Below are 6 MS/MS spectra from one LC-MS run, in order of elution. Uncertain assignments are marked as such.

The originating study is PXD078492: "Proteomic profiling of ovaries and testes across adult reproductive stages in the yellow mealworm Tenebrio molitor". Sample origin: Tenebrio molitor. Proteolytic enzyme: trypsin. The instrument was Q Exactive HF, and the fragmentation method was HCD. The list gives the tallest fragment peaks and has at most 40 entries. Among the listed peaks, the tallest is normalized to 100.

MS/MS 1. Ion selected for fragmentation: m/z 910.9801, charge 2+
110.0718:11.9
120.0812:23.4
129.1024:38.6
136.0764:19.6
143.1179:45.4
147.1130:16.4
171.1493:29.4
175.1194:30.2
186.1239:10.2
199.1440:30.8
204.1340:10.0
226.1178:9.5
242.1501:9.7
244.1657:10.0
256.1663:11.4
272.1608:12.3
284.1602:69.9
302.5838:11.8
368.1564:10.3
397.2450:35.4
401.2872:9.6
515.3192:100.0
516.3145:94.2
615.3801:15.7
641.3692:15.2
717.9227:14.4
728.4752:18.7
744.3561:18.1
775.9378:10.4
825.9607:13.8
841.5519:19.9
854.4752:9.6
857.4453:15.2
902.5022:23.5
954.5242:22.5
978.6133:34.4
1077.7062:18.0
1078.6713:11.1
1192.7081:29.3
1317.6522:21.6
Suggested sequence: VVFDTGSSNLWVPSK(cam)K (prob. 0.35)
Interpreted peaks:
120.08 → imm F
129.10 → y1-H2O
147.11 → y1
171.15 → a2
199.14 → b2
284.16 → int VPS
516.31 → y4
615.38 → y5

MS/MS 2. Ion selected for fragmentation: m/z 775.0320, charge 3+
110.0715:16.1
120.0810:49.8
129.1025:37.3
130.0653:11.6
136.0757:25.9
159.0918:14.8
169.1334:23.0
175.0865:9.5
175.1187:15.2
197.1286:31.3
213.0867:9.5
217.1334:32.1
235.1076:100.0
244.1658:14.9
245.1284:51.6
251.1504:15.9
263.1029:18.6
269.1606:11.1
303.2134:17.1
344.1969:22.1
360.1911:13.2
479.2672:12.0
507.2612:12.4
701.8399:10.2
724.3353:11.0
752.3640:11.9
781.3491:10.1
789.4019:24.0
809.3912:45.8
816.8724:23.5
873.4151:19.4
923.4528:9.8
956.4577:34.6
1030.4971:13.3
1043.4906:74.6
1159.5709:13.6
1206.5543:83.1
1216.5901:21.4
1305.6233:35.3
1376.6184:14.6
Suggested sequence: DFGGTVLANAC(cam)GPC(cam)IGQWDRK with an M+1 precursor (prob. 0.99)
Modifications: carbamidomethylation on C11 and carbamidomethylation on C14
Chemical formula: C99H152N30O31S2
Order not shown by the fragments: D1-F2, G3-V6, P13-I15, G16-D19, R20-K21
Interpreted peaks:
120.08 → imm F
129.10 → y1-H2O
159.09 → imm W
235.11 → a2
263.10 → b2
303.21 → y2
724.34 → y12++
781.35 → y13++
789.40 → y6
816.87 → y14++
873.42 → y15++
1030.50 → y19++
1159.57 → y9
1216.59 → y10
1376.62 → y11

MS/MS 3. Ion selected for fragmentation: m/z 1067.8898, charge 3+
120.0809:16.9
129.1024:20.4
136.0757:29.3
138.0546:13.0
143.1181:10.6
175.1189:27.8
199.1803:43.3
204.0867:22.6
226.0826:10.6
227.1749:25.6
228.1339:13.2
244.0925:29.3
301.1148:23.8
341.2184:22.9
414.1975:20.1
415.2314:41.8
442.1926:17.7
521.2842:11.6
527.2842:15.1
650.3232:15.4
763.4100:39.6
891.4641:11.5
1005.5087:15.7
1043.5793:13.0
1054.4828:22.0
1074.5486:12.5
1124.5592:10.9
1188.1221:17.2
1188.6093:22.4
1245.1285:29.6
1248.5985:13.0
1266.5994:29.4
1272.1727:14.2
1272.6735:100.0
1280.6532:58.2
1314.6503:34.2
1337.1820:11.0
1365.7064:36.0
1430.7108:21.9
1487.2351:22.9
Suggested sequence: LINEGIANGAVRPLPSTTFNENQIEQAFR with an M+2 precursor (prob. 0.99)
Modifications: none
Chemical formula: C140H223N41O45
Order not shown by the fragments: G9-V11, R12-F19, N20-E21, Q26-F28
Interpreted peaks:
120.08 → imm F
175.12 → y1
199.18 → a2
226.08 → int NE-H2O
227.17 → b2
228.13 → int IN
244.09 → int NE
301.11 → int NEG
341.22 → b3
414.20 → int INEG
521.28 → y4
527.28 → b5
650.32 → y5
763.41 → y6
891.46 → y7
1005.51 → y8
1074.55 → y18++
1188.12 → y21++
1245.13 → y22++
1248.60 → y10
1280.65 → y23++
1337.18 → y24++
1365.71 → y25++
1430.71 → b27-H2O++
1487.24 → y27++

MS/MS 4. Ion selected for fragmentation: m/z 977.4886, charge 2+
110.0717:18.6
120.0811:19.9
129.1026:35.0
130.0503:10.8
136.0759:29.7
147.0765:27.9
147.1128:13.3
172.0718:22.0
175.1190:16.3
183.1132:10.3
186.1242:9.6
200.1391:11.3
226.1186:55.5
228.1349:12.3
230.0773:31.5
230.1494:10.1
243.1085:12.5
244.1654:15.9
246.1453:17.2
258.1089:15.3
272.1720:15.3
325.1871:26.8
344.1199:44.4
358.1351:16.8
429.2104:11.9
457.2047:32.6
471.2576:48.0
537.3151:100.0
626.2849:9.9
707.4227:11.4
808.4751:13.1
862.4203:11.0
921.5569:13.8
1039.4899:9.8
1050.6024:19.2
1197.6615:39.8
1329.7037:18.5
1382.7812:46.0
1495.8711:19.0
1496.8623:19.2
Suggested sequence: IEQELSTIVADYDEVTK with an M+1 precursor (prob. 0.50); else EPTQPSPC(cam)RRLM(ox)GRPR (prob. 0.05)
Different peptides fit this precursor.
Interpreted peaks for the leading candidate:
129.10 → y1-H2O
136.08 → imm Y
147.11 → y1
230.15 → y2-H2O
1039.49 → y9

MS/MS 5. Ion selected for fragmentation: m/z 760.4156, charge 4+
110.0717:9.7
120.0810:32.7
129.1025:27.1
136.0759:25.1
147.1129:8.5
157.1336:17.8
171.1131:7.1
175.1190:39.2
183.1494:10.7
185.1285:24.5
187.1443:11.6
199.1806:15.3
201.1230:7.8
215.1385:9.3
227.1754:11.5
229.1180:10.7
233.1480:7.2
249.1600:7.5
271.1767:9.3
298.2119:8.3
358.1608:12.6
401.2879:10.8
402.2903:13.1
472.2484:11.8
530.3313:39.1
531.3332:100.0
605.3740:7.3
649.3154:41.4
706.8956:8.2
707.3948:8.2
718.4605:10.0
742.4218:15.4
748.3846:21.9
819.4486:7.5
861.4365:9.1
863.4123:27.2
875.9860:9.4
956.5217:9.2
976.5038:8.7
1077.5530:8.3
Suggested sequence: LALYTALAGIKPHQC(cam)LPITLDVGTNTEK with an M+1 precursor (prob. 0.90)
Modifications: carbamidomethylation on C15
Chemical formula: C136H225N35O41S
Order not shown by the fragments: L1-A2, Y4-C15, P17-I18, G23-E27
Interpreted peaks:
110.07 → imm H
129.10 → y1-H2O
136.08 → imm Y
147.11 → y1
157.13 → a2
185.13 → b2
298.21 → b3
649.32 → y6
748.38 → y7
819.45 → b15++
863.41 → y8
875.99 → b16++
976.50 → y9
1077.55 → y10

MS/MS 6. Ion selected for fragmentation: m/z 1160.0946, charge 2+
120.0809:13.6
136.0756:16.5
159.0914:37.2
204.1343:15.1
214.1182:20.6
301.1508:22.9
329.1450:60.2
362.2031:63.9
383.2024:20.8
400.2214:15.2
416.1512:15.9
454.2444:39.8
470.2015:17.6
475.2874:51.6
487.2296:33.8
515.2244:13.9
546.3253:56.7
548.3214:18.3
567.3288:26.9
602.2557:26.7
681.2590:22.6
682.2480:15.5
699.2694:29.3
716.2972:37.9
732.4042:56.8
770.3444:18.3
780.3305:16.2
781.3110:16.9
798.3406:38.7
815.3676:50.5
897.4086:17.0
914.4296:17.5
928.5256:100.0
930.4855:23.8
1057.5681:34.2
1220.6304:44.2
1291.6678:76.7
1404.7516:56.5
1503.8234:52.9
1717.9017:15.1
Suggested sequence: VNDWSNVVIAYEPVWAIGTGK with an M+1 precursor (prob. 0.99)
Modifications: none
Chemical formula: C108H160N26O31
Order not shown by the fragments: V1-N2, P13-V14, G18-T19, G20-K21
Interpreted peaks:
136.08 → imm Y
159.09 → imm W
204.13 → y2
214.12 → b2
301.15 → a3
329.15 → b3
362.20 → y4
400.22 → int SNVV
454.24 → int PVWA
475.29 → y5
487.23 → a4
515.22 → b4
546.33 → y6
567.33 → int PVWAI
602.26 → b5
699.27 → b6-NH3
716.30 → b6
732.40 → y7
798.34 → b7-NH3
815.37 → b7
897.41 → b8-NH3
914.43 → b8
928.53 → y9
1057.57 → y10
1220.63 → y11
1291.67 → y12
1404.75 → y13
1503.82 → y14